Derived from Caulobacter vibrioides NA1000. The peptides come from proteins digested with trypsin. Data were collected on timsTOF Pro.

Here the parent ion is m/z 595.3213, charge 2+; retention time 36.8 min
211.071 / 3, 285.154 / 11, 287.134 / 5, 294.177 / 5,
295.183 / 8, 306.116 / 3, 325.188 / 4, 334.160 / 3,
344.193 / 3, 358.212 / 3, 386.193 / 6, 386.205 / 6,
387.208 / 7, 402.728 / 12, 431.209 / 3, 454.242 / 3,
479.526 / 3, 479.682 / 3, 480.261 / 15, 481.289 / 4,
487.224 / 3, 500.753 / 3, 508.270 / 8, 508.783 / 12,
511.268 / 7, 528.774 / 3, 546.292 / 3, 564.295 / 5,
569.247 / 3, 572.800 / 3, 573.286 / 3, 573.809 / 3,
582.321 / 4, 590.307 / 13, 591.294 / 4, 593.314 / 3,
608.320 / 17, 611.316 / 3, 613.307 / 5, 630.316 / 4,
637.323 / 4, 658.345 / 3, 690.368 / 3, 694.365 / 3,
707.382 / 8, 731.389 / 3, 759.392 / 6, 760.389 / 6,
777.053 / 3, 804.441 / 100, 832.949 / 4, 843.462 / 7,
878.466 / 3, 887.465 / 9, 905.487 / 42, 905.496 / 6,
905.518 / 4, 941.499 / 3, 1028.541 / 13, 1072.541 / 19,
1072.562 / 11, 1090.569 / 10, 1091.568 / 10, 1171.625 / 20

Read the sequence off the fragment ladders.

The precursor appears at m/z 595.3213 with charge 2+; its neutral mass is 1188.628 Da.

Beginning at water plus a proton (19.018), read the y ions from the C-terminus:
y2 294.177: +275.159 = maybe F + K; order not shown
y3 480.261: +186.084 = W
y4 608.320: +128.059 = Q
y5 707.382: +99.062 = V
y6 804.441: +97.059 = P
y7 905.487: +101.046 = T
y9 1090.569: +185.082 = maybe A + N, or G + Q; order not shown
Remaining mass between the last y ion and MH+: 99.07 = V

In the b series, reading runs from the N-terminus and begins at a proton (1.007):
b? 285.154: +284.147 = maybe F + H, or Q + R; order not shown
b? 386.205: +101.051 = T
b? 582.321: +196.116 = maybe P + V; order not shown

These steps get as far as V<gap 185.082>TPVQW<gap 275.159>, leaving the gaps open.

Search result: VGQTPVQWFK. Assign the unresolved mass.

185.082: GQ, 185.080 by calculation
275.159: FK, 275.163 by calculation
The whole peptide comes to 1188.629 Da, against 1188.628 measured.

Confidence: almost certain
Matched peaks:
285.154 → b3
287.134 → internal GQT
294.177 → y2
325.188 → internal PVQ
358.212 → a4
386.205 → b4
402.728 → y6++
480.261 → y3
508.270 → y8-H2O++
511.268 → internal PVQW
582.321 → b6
590.307 → y4-H2O
591.294 → y4-NH3
608.320 → y4
690.368 → y5-NH3
707.382 → y5
804.441 → y6
878.466 → b8-H2O
887.465 → y7-H2O
905.487 → y7
1072.562 → y9-H2O
1090.569 → y9
1091.568 → y9 13C